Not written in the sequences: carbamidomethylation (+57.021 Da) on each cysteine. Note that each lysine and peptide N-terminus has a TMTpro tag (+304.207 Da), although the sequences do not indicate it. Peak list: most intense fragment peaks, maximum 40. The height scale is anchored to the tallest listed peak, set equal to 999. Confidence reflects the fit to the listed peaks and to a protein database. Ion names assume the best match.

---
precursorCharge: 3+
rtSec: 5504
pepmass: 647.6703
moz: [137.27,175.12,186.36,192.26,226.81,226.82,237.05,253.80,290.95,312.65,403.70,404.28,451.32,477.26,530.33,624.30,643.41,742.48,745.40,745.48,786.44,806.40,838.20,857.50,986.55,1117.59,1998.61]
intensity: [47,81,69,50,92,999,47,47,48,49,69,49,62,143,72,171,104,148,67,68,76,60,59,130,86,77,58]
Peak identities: 175.12 is y1 +R, 530.33 is y4 +EIL, 643.41 is y5 +L, 742.48 is y6 +V, 857.50 is y7 +D, 986.55 is y8 +E, 1117.59 is y9 +M, 477.26 is b2 +GD, 624.30 is b3 +M[Oxidation], 806.40 is b5-H2O
Leading candidate: GDM[Oxidation]LSMEDVLEILR - 0.99
PTMs: oxidation on M3
Elemental formula: C76[13C]7H142N18[15N]2O28S2
Calculated monoisotopic mass: 1939.9919 Da
Precursor error: -1.5 ppm
Explained intensity: 35%
Bond coverage: 9 of 13
Observed mass: 1939.989 Da
Residues the ladder does not order: G1-D2, L4-S5, E11-L13

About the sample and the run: Enzyme: trypsin. The instrument used was Orbitrap Fusion Lumos.